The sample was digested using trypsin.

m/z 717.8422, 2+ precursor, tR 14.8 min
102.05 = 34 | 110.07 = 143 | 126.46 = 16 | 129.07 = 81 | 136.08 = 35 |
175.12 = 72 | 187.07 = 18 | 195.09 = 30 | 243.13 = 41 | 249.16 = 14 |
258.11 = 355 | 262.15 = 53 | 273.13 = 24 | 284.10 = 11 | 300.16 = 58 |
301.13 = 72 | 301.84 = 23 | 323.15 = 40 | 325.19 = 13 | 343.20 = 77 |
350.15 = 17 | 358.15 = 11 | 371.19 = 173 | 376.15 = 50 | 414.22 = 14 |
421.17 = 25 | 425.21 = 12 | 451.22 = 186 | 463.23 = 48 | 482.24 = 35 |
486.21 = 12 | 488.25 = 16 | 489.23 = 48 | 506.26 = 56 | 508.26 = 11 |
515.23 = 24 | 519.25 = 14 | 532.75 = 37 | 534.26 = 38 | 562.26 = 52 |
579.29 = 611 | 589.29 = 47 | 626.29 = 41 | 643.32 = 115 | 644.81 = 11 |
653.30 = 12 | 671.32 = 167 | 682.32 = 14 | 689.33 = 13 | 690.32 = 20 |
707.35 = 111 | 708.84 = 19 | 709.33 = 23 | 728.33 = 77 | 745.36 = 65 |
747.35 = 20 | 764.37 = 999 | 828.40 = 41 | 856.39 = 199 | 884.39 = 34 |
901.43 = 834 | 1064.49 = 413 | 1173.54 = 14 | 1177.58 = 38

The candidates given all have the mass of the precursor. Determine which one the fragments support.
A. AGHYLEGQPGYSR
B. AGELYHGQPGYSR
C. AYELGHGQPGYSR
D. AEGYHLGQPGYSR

Candidate B, AGELYHGQPGYSR.

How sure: 99%
Ion assignments:
175.12	y1
262.15	y2
425.21	y3
482.24	y4
579.29	y5
707.35	y6
764.37	y7
901.43	y8
451.22	y8^2
1064.49	y9
532.75	y9^2
1177.58	y10
589.29	y10^2
682.32	y12^2
129.07	b2
258.11	b3
371.19	b4
534.26	b5
671.32	b6
728.33	b7
856.39	b8
1173.54	b11
562.26	y5-NH3
689.33	y6-H2O
690.32	y6-NH3
747.35	y7-NH3
884.39	y8-NH3
644.81	y11-H2O^2
653.30	b6-H2O
343.20	a4
506.26	a5
643.32	a6
828.40	a8
708.84	precursor-H2O^2
709.33	precursor-NH3^2
187.07	internal-GE
195.09	internal-HG
243.13	internal-EL
273.13	internal-YH-CO
300.16	internal-GEL
301.13	internal-YH
323.15	internal-HGQ
414.22	internal-LYH
486.21	internal-YHGQ
102.05	immonium E
110.07	immonium H
136.08	immonium Y